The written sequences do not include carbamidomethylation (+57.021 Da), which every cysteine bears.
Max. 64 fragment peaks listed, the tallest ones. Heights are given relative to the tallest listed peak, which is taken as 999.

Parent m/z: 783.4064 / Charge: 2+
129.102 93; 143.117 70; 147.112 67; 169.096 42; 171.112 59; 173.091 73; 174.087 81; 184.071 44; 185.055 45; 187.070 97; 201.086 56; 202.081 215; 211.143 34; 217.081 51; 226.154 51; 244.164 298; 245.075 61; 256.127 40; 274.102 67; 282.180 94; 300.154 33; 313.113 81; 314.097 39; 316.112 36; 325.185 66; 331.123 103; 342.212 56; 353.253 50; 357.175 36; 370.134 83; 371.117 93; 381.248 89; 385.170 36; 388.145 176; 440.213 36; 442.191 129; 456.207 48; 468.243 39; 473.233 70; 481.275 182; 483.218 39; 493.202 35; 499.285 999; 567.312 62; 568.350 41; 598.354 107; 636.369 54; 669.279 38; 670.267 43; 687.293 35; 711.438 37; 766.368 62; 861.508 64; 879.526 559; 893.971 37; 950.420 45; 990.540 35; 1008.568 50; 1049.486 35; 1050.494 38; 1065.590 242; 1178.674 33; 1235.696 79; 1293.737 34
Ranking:
1. NSEGLGEPALVPGTPK, almost certain
Formula: C68H112N18O24; Theoretical neutral mass: 1564.8097 Da; Matched intensity: 79%; Bond coverage: 11 of 15; From protein: Titin (Ttn, A2ASS6); Taxon: Mus musculus; Cleavage: one end was not made by the enzyme
Assignments:
129.10: y1-H2O
143.12: int GL-CO
147.11: y1
169.10: int PA
171.11: int GL
174.09: a2
184.07: b2-H2O
185.06: b2-NH3
187.07: int EG
202.08: b2
217.08: int SE
226.15: y2-H2O
244.16: y2
256.13: int PGT
274.10: int SEG
282.18: int PAL
300.15: int EGL
313.11: b3-H2O
314.10: b3-NH3
331.12: b3
357.18: int EGLG
370.13: b4-H2O
371.12: b4-NH3
381.25: int PALV
388.15: b4
481.28: y5-H2O
483.22: b5-H2O
499.29: y5
598.35: y6
669.28: b7-H2O
670.27: b7-NH3
687.29: b7
711.44: y7
861.51: y9-H2O
879.53: y9
1008.57: y10
1065.59: y11
1178.67: y12
1235.70: y13

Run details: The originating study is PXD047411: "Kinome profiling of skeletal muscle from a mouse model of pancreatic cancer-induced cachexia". The sample under study is from Mus musculus. Experimental condition: strain: C57BL/6J; material: quadriceps muscle; extract: multiplexed kinase inhibitor bead enrichment. Digested with trypsin. Peptides were fragmented with HCD and the spectra were recorded on Q Exactive HF.